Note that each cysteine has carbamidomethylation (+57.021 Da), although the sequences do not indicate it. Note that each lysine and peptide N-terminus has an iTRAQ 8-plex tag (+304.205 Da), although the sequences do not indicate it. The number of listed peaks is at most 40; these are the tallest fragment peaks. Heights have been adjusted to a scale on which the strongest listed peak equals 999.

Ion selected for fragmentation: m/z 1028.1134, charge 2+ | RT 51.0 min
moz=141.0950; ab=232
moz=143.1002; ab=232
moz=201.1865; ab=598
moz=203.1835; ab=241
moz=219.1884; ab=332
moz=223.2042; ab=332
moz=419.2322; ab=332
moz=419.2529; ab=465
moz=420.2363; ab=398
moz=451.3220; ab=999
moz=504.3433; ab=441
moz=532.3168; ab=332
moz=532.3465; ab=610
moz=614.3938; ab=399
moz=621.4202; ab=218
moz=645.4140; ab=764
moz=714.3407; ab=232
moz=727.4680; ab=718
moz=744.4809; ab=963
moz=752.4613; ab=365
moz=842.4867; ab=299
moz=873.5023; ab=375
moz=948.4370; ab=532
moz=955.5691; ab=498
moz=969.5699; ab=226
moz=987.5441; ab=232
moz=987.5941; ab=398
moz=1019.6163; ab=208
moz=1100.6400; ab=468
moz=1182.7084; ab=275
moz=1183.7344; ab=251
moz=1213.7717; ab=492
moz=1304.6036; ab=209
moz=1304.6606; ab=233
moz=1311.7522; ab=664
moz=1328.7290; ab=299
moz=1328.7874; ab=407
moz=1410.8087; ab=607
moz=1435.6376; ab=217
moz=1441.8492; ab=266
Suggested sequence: NLLVENIIDIYK
How sure: 99%
Error: -5.6 ppm
Explained intensity: 57%
Order not shown by the fragments: none
What each peak is: 451.3220 [y1] | 727.4680 [y3] | 842.4867 [y4] | 955.5691 [y5] | 1182.7084 [y7] | 1311.7522 [y8] | 1410.8087 [y9] | 419.2529 [b1] | 532.3465 [b2] | 645.4140 [b3] | 744.4809 [b4] | 987.5941 [b6] | 1100.6400 [b7] | 1328.7874 [b9] | 1441.8492 [b10] | 969.5699 [b6-H2O] | 504.3433 [a2] | 1019.6163 [precursor-NH3++]

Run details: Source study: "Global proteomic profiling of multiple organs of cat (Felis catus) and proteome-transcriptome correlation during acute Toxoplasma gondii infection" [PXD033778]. Sample: Felis catus. Sample details: time: 7 days post-infection. The digesting enzyme was trypsin. What were the spectra measured on? TripleTOF 5600.